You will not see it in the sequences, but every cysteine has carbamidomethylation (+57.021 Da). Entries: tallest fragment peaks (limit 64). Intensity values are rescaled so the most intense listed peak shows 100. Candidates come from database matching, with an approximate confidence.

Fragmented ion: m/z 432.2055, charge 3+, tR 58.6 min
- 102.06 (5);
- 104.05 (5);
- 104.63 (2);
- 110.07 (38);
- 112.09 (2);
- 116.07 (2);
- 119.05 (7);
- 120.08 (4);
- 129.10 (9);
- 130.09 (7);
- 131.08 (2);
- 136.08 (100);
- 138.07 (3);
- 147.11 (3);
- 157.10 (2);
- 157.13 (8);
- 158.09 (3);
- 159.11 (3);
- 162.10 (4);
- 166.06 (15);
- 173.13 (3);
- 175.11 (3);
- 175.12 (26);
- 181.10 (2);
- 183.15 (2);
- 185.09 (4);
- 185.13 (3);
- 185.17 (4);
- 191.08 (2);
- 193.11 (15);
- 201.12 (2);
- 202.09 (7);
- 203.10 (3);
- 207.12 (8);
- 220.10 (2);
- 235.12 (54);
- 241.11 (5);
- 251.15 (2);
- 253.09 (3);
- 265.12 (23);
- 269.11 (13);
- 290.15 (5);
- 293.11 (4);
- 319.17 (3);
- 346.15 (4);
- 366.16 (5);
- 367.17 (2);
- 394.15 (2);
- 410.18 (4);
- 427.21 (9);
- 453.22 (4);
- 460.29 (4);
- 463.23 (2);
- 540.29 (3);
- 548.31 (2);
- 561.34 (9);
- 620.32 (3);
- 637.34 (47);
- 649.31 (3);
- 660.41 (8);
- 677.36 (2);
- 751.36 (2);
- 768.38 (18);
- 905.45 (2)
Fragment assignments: 175.12: y1, 290.15: y2, 427.21: y3, 540.29: y4, 637.34: y5, 319.17: y5++, 768.38: y6, 905.45: y7, 453.22: y7++, 293.11: b2, 158.09: y1-NH3, 410.18: y3-NH3, 620.32: y5-NH3, 751.36: y6-NH3, 265.12: a2, 207.12: int PH-CO, 235.12: int PH, 241.11: int HM-CO, 251.15: int LH, 253.09: int HD, 269.11: int HM, 366.16: int PHM, 463.23: int PLHD, 102.06: E immonium, 104.05: M immonium, 110.07: H immonium, 112.09: R-NH3 immonium, 136.08: Y immonium
Putative peptide: YEPHMPLHDR
Probability: 99%
Molecular formula: C57H83N17O16S
Monoisotopic mass: 1293.5924 Da
Mass error: +1.7 ppm
Intensity explained: 72%
Bond coverage: 8 of 9
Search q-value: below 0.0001
Species: Bordetella bronchiseptica
Residues whose order the peaks leave open: Y1-E2

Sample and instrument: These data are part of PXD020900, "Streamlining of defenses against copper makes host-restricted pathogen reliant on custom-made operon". Taxon: Bordetella bronchiseptica. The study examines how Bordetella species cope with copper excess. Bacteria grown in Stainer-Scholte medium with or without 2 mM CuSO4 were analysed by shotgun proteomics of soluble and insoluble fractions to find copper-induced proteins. Experimental condition: material: cells; medium: Stainer-Scholte medium. The digesting enzyme was trypsin. Measurements were performed with Q Exactive as the instrument.